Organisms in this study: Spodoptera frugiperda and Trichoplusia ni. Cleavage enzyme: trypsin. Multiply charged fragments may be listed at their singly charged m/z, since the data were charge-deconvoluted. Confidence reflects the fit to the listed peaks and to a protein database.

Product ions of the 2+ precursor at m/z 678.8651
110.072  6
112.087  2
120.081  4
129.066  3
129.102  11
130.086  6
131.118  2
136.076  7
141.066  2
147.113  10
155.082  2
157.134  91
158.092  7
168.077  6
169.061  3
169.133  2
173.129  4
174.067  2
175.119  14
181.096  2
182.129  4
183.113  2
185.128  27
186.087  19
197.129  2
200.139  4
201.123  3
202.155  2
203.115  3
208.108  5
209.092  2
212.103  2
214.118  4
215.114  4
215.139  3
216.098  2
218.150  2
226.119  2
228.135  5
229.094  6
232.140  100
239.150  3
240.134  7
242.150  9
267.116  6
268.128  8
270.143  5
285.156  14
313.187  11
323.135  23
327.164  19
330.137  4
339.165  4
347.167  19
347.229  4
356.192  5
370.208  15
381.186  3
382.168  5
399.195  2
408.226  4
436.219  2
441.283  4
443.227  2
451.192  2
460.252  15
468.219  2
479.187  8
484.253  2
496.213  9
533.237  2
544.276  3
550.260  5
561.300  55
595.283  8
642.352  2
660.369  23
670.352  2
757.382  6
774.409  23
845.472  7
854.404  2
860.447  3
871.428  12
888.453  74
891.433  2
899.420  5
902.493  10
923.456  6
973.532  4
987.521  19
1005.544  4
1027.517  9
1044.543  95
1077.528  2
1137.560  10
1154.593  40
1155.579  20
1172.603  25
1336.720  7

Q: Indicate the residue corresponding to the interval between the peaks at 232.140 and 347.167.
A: Measured gap 115.027 versus residue mass 115.027: a match to aspartate (D).

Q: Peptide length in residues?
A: Peptide length = 13 residues.

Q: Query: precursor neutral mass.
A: The expression (m/z − 1.00728) × 2 evaluates to 1355.716 Da.

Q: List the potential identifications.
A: AIQGVNNVTLDGR
Estimated probability: 0.99

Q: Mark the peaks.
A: 175.119 is y1+ | 232.140 is y2+ | 347.167 is y3+ | 460.252 is y4+ | 561.300 is y5+ | 660.369 is y6+ | 774.409 is y7+ | 888.453 is y8+ | 987.521 is y9+ | 1044.543 is y10+ | 1172.603 is y11+ | 185.128 is b2+ | 313.187 is b3+ | 370.208 is b4+ | 158.092 is y1-NH3+ | 215.114 is y2-NH3+ | 330.137 is y3-NH3+ | 443.227 is y4-NH3+ | 544.276 is y5-NH3+ | 642.352 is y6-H2O+ | 757.382 is y7-NH3+ | 871.428 is y8-NH3+ | 436.219 is y8-NH3++ | 1027.517 is y10-NH3+ | 1154.593 is y11-H2O+ | 1155.579 is y11-NH3+ | 157.134 is a2+ | 670.352 is p-NH3++ | 173.129 is internal-VT-CO | 183.113 is internal-VT-H2O | 186.087 is internal-QG | 197.129 is internal-TL-H2O | 201.123 is internal-VT | 214.118 is internal-VN | 215.139 is internal-TL | 229.094 is internal-NN | 242.150 is internal-IQ | 285.156 is internal-QGV | 112.087 is imm R-NH3